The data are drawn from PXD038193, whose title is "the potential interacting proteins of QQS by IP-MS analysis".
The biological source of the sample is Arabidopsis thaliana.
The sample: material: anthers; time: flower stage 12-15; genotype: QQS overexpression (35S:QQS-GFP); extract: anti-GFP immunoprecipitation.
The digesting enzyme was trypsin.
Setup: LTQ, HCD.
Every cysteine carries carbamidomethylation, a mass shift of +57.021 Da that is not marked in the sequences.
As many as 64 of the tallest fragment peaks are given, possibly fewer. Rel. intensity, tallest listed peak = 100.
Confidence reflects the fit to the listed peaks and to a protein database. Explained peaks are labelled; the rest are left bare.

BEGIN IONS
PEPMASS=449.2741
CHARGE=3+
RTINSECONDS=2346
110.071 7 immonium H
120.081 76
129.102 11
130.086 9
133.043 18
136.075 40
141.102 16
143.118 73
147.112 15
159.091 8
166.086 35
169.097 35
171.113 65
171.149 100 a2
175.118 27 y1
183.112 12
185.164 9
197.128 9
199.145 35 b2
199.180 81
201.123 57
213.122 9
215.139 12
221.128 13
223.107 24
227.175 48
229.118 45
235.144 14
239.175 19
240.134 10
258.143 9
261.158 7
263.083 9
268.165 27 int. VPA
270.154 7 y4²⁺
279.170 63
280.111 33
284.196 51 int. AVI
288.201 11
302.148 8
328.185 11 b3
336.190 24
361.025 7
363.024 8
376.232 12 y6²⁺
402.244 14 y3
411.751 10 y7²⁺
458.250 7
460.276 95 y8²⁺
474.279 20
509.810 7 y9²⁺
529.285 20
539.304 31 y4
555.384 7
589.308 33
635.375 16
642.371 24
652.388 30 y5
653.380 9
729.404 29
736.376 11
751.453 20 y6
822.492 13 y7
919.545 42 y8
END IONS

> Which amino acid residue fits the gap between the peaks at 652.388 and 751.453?
That is a gap of 99.065, so it matches valine (V) (residue mass 99.068).

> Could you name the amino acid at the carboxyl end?
Residue: arginine (R).

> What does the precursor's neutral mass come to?
From (m/z − 1.00728) × 3 we get 1344.800 Da.

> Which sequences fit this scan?
VVEVPAVIHLNR (good, 90%)

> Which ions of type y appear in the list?
y1, y3, y4, y5, y6, y7, y8 and y9.

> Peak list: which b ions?
b2 and b3.